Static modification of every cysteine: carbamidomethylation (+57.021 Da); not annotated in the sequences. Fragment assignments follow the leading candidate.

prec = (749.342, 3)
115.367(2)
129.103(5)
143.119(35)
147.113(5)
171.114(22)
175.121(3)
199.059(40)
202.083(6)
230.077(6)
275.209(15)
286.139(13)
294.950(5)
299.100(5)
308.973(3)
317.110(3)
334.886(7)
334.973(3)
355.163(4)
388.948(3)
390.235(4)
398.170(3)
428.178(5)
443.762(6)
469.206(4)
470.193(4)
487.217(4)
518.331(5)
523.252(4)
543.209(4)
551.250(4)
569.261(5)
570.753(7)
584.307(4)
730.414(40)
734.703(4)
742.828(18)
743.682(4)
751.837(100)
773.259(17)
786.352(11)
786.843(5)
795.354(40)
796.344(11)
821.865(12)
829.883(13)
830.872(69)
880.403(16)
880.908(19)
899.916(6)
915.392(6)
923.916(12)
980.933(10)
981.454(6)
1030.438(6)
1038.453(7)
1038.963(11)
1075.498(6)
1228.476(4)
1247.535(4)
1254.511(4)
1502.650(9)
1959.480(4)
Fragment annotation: 129.10 y1-H2O+, 143.12 a2+, 147.11 y1+, 171.11 b2+, 202.08 internal-NS, 230.08 internal-DN, 275.21 y2+, 286.14 b3+, 299.10 internal-DNS-H2O, 317.11 internal-DNS, 390.24 y3+, 428.18 internal-PGTGD, 469.21 b5-H2O+, 470.19 b5-NH3+, 487.22 b5+, 518.33 y4+, 543.21 internal-PGTGDD, 569.26 b6-NH3+, 584.31 internal-PDKDK, 730.41 y6+, 742.83 y14-H2O++, 751.84 y14++, 786.35 y15-H2O++, 786.84 y15-NH3++, 795.35 y15++, 821.87 y16-H2O++, 830.87 y16++, 880.40 y17++, 880.91 y17++ iso1, 915.39 y18-NH3++, 923.92 y18++, 980.93 y19++, 981.45 b11-H2O+, 1038.45 y20++, 1038.96 y20++ iso1, 1075.50 y9+, 1247.54 y11+, 1502.65 y14+
Peptide: GLDNSVASPGTGDDDDPDKDKK - near certain
PTMs: none
Formula: C90H144N26O41
Protein's organism: Homo sapiens
Order not shown by the fragments: G1-L2, P9-T11, G12-D13, P17-D18

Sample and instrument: The biological source of the sample is Homo sapiens. Fragmentation mode: HCD.